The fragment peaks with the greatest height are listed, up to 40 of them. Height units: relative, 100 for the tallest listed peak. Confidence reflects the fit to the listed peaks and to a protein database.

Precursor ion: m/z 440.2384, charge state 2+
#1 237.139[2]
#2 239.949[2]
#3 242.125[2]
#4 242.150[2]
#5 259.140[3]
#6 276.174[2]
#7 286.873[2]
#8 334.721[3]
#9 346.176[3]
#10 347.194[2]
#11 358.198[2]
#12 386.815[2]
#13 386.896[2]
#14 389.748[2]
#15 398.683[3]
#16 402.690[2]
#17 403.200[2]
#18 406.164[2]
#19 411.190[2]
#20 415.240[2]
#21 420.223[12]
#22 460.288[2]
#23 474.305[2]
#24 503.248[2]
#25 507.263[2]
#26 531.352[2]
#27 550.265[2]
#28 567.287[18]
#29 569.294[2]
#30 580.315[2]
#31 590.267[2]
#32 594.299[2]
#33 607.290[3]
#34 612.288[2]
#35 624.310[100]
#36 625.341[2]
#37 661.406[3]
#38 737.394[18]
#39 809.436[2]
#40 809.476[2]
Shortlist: {"AAIGFGSTR": 0.99}
Chemical formula: C38H62N12O12
Mass error: +1.4 ppm
Share of listed intensity explained: 73%
Backbone bonds with an ion: 4 of 8
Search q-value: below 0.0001
Protein: ClpA, ATP-dependent Clp protease, ATP-binding subunit ClpA (clpA, Q57CX0)
Protein positions: 627-635
Order not shown by the fragments: G6-R9
Fragment ions:
242.150 AIG internal
259.140 y2-NH3
346.176 y3-NH3
403.200 y4-NH3
420.223 y4
550.265 y5-NH3
567.287 y5
607.290 y6-NH3
624.310 y6
737.394 y7

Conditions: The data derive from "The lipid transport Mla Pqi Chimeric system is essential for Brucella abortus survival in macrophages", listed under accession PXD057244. Sampled organism(s): Brucella abortus. The sample: material: cell lysate; extract: Strep-tag affinity pull-down of MpcA (MagStrep XT beads). Proteins were proteolysed with trypsin. The measurements were made on timsTOF Pro.